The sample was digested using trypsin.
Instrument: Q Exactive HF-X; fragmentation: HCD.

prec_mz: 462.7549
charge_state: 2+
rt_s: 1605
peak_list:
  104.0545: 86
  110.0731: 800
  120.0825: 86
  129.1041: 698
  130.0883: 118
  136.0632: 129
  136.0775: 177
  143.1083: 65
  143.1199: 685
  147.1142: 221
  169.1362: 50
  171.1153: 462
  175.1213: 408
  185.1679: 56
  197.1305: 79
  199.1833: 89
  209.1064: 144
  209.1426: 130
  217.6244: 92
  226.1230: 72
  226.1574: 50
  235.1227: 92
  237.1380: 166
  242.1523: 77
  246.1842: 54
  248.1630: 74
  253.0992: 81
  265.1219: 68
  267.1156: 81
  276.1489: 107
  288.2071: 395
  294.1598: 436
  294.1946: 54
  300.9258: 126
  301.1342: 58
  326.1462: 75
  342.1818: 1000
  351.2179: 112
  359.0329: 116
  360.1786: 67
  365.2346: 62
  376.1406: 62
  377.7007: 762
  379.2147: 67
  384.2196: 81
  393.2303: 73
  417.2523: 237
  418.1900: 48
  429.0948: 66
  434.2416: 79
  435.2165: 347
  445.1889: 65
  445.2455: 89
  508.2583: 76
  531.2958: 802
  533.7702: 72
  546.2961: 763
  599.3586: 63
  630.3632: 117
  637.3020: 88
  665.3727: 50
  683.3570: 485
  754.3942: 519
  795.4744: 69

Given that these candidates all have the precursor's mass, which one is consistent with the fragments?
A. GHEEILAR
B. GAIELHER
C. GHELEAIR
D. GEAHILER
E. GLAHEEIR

GLAHEEIR, option E.

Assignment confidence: 99%
Ion assignments: 175.1213: y1+ | 288.2071: y2+ | 417.2523: y3+ | 546.2961: y4+ | 683.3570: y5+ | 342.1818: y5++ | 754.3942: y6+ | 377.7007: y6++ | 434.2416: y7++ | 171.1153: b2+ | 242.1523: b3+ | 379.2147: b4+ | 508.2583: b5+ | 637.3020: b6+ | 143.1199: a2+ | 351.2179: a4+ | 209.1064: internal AH | 110.0731: imm. H
Probable second peptide in the scan: GVHVPTTGR, 2+, precursor 462.26. Ions: 294.1598: b3+ | 393.2303: b4+ | 531.2958: y5+ | 630.3632: y6+